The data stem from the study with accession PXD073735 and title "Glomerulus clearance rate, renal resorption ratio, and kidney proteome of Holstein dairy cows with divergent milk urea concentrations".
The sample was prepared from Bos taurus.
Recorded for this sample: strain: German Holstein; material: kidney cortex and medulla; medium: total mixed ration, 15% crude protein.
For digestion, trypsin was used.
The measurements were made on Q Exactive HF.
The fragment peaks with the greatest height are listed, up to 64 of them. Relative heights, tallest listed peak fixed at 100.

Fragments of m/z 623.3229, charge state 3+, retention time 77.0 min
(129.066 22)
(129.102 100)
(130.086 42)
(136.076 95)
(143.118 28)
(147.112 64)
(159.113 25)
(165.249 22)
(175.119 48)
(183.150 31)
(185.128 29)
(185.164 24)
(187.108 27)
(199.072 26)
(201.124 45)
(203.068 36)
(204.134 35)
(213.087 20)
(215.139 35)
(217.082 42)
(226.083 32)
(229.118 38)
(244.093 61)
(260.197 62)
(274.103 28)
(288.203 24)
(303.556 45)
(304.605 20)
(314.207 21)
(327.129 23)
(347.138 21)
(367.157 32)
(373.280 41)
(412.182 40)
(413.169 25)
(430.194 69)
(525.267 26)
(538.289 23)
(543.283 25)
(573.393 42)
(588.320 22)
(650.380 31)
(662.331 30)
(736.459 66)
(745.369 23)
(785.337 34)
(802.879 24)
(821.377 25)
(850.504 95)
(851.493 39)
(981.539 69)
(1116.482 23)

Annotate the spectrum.
147.112	y1 +K
260.197	y2 +L
373.280	y3 +L
573.393	y5 +SL
736.459	y6 +Y
850.504	y7 +N
981.539	y8 +M
244.093	b2 +QD
430.194	b4 +SV
543.283	b5 +I
129.102	y1-H2O
130.086	y1-NH3
226.083	b2-H2O
412.182	b4-H2O
413.169	b4-NH3
525.267	b5-H2O
159.113	internal SV-CO
187.108	internal SV
199.072	internal TD-H2O
201.124	internal SL
203.068	internal DS
215.139	internal IT
217.082	internal TD
314.207	internal VIT
136.076	Y immonium

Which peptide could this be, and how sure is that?
QDSVITDQMNYSLLLK
Confidence: 99%

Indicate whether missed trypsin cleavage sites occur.
Count: 0.

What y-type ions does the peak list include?
y1, y2, y3, y5, y6, y7 and y8.

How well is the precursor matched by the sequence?
Calculation gives m/z 623.3205, hence an error of +3.8 ppm.